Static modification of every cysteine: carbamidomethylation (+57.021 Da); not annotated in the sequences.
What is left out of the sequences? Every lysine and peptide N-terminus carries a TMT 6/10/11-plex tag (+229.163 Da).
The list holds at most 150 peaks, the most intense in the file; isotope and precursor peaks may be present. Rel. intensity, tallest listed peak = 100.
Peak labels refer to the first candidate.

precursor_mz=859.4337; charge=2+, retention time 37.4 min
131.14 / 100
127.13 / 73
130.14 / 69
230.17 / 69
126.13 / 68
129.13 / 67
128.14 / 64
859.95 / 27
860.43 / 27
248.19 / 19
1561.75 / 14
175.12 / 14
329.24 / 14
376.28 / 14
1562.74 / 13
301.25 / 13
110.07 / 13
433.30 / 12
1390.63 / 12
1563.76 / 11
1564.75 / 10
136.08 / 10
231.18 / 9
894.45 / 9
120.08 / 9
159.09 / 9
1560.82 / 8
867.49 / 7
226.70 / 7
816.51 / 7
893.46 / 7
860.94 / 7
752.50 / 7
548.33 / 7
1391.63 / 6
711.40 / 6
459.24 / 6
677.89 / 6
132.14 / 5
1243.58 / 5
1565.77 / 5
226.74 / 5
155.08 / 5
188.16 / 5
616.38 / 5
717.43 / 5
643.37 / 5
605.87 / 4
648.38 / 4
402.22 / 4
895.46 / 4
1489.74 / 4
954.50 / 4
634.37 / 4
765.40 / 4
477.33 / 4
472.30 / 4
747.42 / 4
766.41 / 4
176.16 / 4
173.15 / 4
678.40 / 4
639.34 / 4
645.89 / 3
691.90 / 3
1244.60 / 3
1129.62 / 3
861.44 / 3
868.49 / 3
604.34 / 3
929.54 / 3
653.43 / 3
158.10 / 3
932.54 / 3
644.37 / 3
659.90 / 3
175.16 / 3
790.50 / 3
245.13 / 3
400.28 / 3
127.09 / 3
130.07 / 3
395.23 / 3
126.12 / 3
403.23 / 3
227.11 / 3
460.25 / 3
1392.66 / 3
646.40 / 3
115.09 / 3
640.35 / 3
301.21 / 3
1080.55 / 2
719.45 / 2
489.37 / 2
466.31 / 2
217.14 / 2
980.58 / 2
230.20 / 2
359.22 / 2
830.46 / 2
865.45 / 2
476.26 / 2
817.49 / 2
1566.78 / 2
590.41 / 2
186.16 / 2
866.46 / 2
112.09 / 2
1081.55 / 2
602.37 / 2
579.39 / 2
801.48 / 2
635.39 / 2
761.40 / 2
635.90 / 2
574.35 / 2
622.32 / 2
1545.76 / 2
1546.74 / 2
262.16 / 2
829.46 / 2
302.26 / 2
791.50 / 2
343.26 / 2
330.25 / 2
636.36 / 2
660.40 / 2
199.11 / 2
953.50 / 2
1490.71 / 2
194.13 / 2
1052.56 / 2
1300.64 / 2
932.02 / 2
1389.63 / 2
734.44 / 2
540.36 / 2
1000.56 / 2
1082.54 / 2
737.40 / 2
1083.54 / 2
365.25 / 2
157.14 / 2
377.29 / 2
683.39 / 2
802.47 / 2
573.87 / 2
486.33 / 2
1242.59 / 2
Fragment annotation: 175.12 y1 +R | 476.26 y4 +GPF | 639.34 y5 +Y | 953.50 y7 +QW | 1082.54 y8 +E | 1389.63 y10 +FC | 329.24 b1 +V | 636.36 b3 +FC | 765.40 b4 +E | 893.46 b5 +Q | 1242.59 b7 +WY | 158.10 y1-NH3 | 402.22 y3-NH3 | 459.24 y4-NH3 | 622.32 y5-NH3 | 301.25 a1 | 737.40 a4 | 112.09 imm(R-NH3) | 120.08 imm(F) | 136.08 imm(Y) | 159.09 imm(W) | 230.17 tag ion | 126.12 reporter ion | 126.13 reporter ion | 127.13 reporter ion | 128.14 reporter ion | 129.13 reporter ion | 130.14 reporter ion | 131.14 reporter ion | 132.14 reporter ion iso1 | 231.18 tag ion iso1 | 302.26 a1 iso1 | 330.25 b1 iso1 | 460.25 y4-NH3 iso1 | 640.35 y5 iso1 | 766.41 b4 iso1 | 1083.54 y8 iso1
Assignment: VFCEQWYGPFR [confident]
PTMs: only the fixed ones
Elemental formula: C79[13C]4H113N18[15N]O19S
Precursor mass error: +14.1 ppm
Explained intensity: 56%

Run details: Organism: Arabidopsis thaliana. Experimental condition: material: whole seedlings. Protease used: trypsin. Instrument: Q Exactive (fragmentation by HCD).